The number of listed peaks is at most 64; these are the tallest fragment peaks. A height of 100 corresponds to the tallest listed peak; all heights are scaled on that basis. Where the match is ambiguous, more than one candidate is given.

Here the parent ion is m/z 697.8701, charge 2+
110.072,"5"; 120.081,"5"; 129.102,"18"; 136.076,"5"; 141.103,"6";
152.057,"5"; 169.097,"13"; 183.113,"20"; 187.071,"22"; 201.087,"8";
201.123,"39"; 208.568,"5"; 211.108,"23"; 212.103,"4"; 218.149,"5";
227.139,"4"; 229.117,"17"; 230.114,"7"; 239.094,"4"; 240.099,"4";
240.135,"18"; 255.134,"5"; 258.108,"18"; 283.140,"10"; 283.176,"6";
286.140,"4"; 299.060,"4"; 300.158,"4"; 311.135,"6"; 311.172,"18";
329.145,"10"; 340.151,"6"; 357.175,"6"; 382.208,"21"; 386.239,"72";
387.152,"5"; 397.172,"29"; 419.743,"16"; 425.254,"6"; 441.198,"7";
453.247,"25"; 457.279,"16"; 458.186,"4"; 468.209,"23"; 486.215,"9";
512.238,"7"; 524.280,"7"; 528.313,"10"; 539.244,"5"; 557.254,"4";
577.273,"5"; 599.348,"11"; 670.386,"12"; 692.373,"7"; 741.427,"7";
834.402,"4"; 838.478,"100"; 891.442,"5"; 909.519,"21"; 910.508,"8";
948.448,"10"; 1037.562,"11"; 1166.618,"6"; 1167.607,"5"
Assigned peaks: 129.10 = y1-H2O, 141.10 = int(AP-CO), 169.10 = int(AP), 187.07 = int(EG), 201.12 = a2, 211.11 = b2-H2O, 218.15 = y2, 229.12 = b2, 240.10 = int(EGA-H2O), 240.14 = int(AAP), 258.11 = int(EGA), 286.14 = int(VEG), 311.17 = int(AAPA), 329.15 = int(EGAA), 340.15 = b3-H2O, 357.18 = int(VEGA), 382.21 = int(PAAAA), 386.24 = y4, 397.17 = b4-H2O, 419.74 = y10++, 453.25 = int(PAAAAA), 457.28 = y5, 468.21 = b5-H2O, 486.22 = b5, 528.31 = y6, 539.24 = b6-H2O, 557.25 = b6, 599.35 = y7, 670.39 = y8, 741.43 = y9, 838.48 = y10, 909.52 = y11, 1037.56 = y13, 1166.62 = y14
Putative peptide: EVEGAAPAAAAAPAAK - 99%
Mods: none
Elemental formula: C60H99N17O21
Mass error: +3.9 ppm
Intensity explained: 77%
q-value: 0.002
Precursor neutral mass: 1393.726 Da
Cleavage: one end was not made by the enzyme
Residues the ladder does not order: E1-V2, G4-A5, P13-A14, A15-K16

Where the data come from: The proteins had been digested by trypsin. Instrument: Q Exactive; fragmentation: HCD.